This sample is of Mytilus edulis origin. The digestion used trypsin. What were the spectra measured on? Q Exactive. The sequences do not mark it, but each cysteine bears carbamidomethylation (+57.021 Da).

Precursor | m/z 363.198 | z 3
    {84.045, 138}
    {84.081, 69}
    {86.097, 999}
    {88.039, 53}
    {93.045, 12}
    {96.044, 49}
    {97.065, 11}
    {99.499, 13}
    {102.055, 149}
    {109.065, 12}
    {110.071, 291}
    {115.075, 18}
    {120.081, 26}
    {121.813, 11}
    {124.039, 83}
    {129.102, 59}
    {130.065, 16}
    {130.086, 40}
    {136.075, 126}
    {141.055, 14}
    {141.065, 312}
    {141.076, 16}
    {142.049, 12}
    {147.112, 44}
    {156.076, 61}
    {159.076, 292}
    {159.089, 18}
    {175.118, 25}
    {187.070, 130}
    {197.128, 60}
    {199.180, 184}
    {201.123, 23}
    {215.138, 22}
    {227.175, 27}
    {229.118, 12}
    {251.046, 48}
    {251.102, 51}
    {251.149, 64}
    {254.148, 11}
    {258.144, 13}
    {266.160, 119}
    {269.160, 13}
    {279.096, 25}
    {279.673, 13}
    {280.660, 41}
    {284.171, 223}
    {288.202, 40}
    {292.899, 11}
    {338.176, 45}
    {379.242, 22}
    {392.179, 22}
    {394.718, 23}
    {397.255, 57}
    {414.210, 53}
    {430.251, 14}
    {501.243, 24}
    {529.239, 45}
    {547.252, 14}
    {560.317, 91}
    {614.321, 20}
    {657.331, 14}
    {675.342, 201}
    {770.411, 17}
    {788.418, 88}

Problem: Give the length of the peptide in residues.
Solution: It contains 9 residues.

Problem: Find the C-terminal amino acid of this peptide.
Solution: Residue: lysine (K).

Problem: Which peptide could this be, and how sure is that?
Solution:
- GELLDYLHK 99%

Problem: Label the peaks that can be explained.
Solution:
84.045 immonium E-H2O
84.081 immonium K-NH3
86.097 immonium L/I
88.039 immonium D
102.055 immonium E
110.071 immonium H
129.102 y1-H2O+
130.086 y1-NH3+
136.075 immonium Y
147.112 y1+
159.076 a2+
187.070 b2+
199.180 int(LL-CO)
201.123 int(LD-CO)
227.175 int(LL)
229.118 int(LD)
251.102 int(DY-CO)
251.149 int(LH)
266.160 y2-H2O+
279.096 int(DY)
280.660 y4++
284.171 y2+
338.176 y5++
379.242 y3-H2O+
392.179 int(LDY)
394.718 y6++
397.255 y3+
414.210 int(YLH)
529.239 int(DYLH)
560.317 y4+
657.331 y5-H2O+
675.342 y5+
770.411 y6-H2O+

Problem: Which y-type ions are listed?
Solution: y1, y2, y3, y4, y5 and y6.

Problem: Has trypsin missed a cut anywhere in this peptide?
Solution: No, none.